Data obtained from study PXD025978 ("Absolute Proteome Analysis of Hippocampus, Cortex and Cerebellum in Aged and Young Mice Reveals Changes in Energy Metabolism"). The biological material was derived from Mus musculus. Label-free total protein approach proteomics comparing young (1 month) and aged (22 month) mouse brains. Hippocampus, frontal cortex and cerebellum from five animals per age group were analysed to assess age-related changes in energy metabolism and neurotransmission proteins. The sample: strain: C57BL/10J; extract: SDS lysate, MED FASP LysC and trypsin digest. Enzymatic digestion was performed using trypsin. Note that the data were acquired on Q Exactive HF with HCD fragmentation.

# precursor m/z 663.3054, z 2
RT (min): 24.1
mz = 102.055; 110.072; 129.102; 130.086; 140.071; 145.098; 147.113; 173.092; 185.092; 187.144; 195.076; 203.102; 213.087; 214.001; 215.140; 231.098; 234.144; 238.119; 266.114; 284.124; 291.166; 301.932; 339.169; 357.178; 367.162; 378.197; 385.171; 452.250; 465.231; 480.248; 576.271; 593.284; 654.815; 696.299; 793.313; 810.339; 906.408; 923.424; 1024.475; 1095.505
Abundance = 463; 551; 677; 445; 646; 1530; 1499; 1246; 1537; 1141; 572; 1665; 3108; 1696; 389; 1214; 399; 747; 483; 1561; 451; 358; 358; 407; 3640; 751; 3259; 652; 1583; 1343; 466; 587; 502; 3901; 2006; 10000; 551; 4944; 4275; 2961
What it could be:
#1 ETATLNCQSSGSK | high
Chemical formula: C51H88N16O23S
Calculated monoisotopic mass: 1324.5929 Da
Precursor error: +2.5 ppm
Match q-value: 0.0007
Source protein: Cell adhesion molecule 3 (Cadm3, Q99N28)
Residues: 144-156
Residues the ladder does not order: E1-T2
Marked peaks:
147.11 → y1
234.14 → y2
291.17 → y3
378.20 → y4
465.23 → y5
593.28 → y6
696.30 → y7
810.34 → y8
923.42 → y9
1024.48 → y10
1095.51 → y11
231.10 → b2
129.10 → y1-H2O
130.09 → y1-NH3
576.27 → y6-NH3
793.31 → y8-NH3
906.41 → y9-NH3
213.09 → b2-H2O
284.12 → b3-H2O
385.17 → b4-H2O
102.06 → a1
203.10 → a2
145.10 → TA-CO internal
173.09 → TA internal
187.14 → TL-CO internal
215.14 → TL internal